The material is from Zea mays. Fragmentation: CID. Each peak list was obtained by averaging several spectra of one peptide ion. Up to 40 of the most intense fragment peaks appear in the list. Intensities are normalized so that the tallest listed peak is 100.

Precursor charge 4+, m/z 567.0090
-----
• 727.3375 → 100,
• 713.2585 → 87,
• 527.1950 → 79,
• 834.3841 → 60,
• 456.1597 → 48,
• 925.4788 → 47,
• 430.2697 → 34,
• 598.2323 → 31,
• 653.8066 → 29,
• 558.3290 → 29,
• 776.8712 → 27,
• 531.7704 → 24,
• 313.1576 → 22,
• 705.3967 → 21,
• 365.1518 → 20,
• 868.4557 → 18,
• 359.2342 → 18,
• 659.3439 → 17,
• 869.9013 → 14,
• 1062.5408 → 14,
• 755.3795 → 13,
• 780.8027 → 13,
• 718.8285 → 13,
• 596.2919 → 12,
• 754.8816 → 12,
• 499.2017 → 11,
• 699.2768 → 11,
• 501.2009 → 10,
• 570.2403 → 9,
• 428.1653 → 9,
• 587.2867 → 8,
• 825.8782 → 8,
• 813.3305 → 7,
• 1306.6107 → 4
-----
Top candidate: HGTC[+57.0215]AADVFDEHGYFQAALR
How sure: 0.99
Mods: carbamidomethylation on C4; Elemental formula: C99H141N29O31S; Calculated mass: 2264.0069 Da; Backbone bonds with an ion: 14 of 19
Assignments:
359.2342 y3
428.1653 a4
430.2697 y4
456.1597 b4
499.2017 a5
527.1950 b5
531.7704 y9²⁺
558.3290 y5
570.2403 a6
587.2867 y10-H2O²⁺
596.2919 y10²⁺
598.2323 b6
653.8066 y11²⁺
699.2768 b13²⁺
705.3967 y6
713.2585 b7
718.8285 y12-NH3²⁺
727.3375 y12²⁺
776.8712 y13²⁺
780.8027 b14²⁺
825.8782 y14-NH3²⁺
834.3841 y14²⁺
868.4557 y7
869.9013 y15²⁺
925.4788 y8
1062.5408 y9
1306.6107 y11